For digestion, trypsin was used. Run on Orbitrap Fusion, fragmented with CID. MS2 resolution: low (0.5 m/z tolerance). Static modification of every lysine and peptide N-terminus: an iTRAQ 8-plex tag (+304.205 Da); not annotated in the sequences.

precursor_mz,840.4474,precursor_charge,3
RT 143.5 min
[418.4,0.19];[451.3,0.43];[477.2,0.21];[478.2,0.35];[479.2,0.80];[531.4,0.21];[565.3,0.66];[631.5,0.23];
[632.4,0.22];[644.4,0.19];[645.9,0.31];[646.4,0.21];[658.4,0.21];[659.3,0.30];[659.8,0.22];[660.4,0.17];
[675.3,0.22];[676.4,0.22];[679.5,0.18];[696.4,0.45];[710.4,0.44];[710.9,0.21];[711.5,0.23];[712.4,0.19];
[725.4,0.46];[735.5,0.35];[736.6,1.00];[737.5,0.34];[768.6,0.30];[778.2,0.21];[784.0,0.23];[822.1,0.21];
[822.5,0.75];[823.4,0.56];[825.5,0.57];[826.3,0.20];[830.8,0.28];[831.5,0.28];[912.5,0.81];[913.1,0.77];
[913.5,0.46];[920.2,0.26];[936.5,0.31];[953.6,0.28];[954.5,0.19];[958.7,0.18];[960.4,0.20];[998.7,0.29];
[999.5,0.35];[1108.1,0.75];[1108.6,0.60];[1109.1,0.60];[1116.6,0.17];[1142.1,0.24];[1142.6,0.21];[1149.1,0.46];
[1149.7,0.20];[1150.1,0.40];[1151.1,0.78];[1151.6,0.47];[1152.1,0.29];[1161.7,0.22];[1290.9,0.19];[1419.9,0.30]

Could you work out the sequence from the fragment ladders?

With a charge of 3+, the precursor at m/z 840.4474 amounts to 2518.320 Da as a neutral molecule.

Series: y; read from: C-terminus; start: water plus a proton (19.018):
y1 451.3: +432.3 = K(+304.21)
y2 565.3: +114.0 = N
y3 696.4: +131.1 = M
y4 825.5: +129.1 = E
y5 953.6: +128.1 = Q
From: last y ion; to: whole peptide (MH+); difference: 1565.7 = a gap, left open

b series from the N-terminal end, starting value H+ (1.007):
b1 418.4: +417.4 = L/I with the terminal +304.21
b2 531.4: +113.0 = L/I
b3 644.4: +113.0 = L/I
b ion 1161.7: +517.3 = a gap, left open
b ion 1290.9: +129.2 = E
b ion 1419.9: +129.0 = E

Given the precursor mass, the b ion at 1419.9 and the y ion at 953.6 break bonds that are 146.8 apart: F

These singly charged ions give only part of the sequence: LLL{517.3}EEFQEMNK. Leu and Ile weigh the same, so both are written L.

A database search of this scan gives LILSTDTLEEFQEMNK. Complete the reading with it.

- STDTL: calculated 517.238, observed 517.3
The whole peptide comes to 2518.345 Da, against 2518.320 measured.

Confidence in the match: 99%
Fragment matches: 451.3: y1, 565.3: y2, 696.4: y3, 825.5: y4, 953.6: y5, 477.2: y5^2, 736.6: y9^2, 418.4: b1, 531.4: b2, 644.4: b3, 1161.7: b8, 1290.9: b9, 645.9: b9^2, 1419.9: b10, 710.4: b10^2, 784.0: b11^2, 912.5: b13^2, 954.5: y5 M+1